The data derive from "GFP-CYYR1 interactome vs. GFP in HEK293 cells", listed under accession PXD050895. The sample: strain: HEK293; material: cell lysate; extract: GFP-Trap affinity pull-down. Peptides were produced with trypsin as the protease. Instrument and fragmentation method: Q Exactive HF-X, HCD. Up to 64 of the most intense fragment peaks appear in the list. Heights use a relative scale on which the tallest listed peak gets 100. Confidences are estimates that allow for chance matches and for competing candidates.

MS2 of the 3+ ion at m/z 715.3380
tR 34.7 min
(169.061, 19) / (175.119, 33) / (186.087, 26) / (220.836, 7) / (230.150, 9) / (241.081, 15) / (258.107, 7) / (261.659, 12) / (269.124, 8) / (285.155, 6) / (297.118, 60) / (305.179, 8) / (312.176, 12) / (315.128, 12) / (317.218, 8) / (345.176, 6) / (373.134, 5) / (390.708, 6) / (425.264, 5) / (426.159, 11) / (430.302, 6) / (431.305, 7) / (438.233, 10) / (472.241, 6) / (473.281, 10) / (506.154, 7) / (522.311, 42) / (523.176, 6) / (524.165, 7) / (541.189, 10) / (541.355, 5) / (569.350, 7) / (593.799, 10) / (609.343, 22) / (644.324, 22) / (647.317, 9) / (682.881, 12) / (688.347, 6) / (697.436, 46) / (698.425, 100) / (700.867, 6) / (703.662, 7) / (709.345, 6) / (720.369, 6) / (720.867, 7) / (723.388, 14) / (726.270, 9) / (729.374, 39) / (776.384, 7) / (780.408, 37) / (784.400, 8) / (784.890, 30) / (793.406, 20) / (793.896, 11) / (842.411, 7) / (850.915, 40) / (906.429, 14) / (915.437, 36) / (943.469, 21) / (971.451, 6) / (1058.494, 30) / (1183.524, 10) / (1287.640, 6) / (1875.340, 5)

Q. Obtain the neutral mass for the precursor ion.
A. 2142.992 Da [(m/z − 1.00728) × 3].

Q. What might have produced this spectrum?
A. EGQEDQGLTKDYGNSPLHR
Probability: 99%

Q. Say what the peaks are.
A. 297.118 [b3-H2O], 522.311 [y4], 850.915 [y15²⁺], 729.374 [y13²⁺], 780.408 [y7], 915.437 [y16²⁺], 175.119 [y1], 784.890 [y14-NH3²⁺], 1058.494 [y9], 186.087 [internal-GQ], 644.324 [y11²⁺], 609.343 [y5], 943.469 [y8], 793.406 [y14²⁺], 169.061 [b2-H2O], 906.429 [y16-H2O²⁺], 723.388 [y6], 315.128 [b3], 312.176 [y2], 261.659 [y4²⁺], 426.159 [b4-H2O], 593.799 [y10²⁺], 541.189 [b5-H2O], 1183.524 [b11-H2O], 726.270 [b7-H2O], 230.150 [internal-TK], 305.179 [y5²⁺], 784.400 [y14-H2O²⁺], 842.411 [y15-NH3²⁺], 258.107 [internal-QE], 720.867 [y13-NH3²⁺], 390.708 [y7²⁺], 345.176 [internal-TKD], 1287.640 [y11], 472.241 [y8²⁺], 720.369 [y13-H2O²⁺], 700.867 [y12²⁺], 425.264 [y3], 373.134 [internal-QED]

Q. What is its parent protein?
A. Polypyrimidine tract-binding protein 1 (PTBP1, P26599), residues 445 to 463.